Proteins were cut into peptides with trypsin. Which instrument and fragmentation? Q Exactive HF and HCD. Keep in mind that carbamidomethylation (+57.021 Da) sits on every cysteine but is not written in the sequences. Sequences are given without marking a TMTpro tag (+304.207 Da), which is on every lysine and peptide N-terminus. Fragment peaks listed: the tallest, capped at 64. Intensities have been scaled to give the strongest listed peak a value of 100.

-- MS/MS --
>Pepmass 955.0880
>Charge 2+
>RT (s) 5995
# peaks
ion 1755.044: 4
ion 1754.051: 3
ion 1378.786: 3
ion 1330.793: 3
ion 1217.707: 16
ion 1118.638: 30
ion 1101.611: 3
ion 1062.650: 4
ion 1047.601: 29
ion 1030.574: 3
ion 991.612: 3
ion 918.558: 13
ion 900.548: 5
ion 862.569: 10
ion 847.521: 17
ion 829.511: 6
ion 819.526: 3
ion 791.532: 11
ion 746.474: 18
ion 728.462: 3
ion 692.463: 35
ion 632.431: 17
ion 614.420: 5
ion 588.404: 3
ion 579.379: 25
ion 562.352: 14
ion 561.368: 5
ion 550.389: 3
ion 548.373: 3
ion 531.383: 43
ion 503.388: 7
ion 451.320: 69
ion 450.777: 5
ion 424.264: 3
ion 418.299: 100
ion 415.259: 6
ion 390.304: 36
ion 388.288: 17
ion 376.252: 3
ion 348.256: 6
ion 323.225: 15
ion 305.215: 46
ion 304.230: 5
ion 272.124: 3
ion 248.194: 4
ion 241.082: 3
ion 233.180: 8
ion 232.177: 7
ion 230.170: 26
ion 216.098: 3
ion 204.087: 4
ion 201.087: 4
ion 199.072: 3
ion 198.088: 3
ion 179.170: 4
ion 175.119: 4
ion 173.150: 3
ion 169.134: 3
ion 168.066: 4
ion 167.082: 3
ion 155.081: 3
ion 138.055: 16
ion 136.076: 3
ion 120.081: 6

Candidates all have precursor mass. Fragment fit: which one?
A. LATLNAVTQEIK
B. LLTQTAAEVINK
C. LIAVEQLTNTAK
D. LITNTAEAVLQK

D: LITNTAEAVLQK. For the b and y ions, the match counts are 2 for A, 5 for B, 4 for C and 18 for D.

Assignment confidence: near certain, 99%
Fragment annotation: y1 (451.32) | y2 (579.38) | y3 (692.46) | y4 (791.53) | y5 (862.57) | y6 (991.61) | y7 (1062.65) | y10 (1378.79) | b1 (418.30) | b2 (531.38) | b3 (632.43) | b4 (746.47) | b5 (847.52) | b6 (918.56) | b7 (1047.60) | b8 (1118.64) | b9 (1217.71) | b10 (1330.79) | y2-H2O (561.37) | y2-NH3 (562.35) | b3-H2O (614.42) | b4-H2O (728.46) | b5-H2O (829.51) | b6-H2O (900.55) | b7-NH3 (1030.57) | b8-NH3 (1101.61) | a1 (390.30) | a2 (503.39) | a5 (819.53) | internal TN-H2O (198.09) | internal AE (201.09) | internal TN (216.10) | internal AEA (272.12) | tag ion (305.22)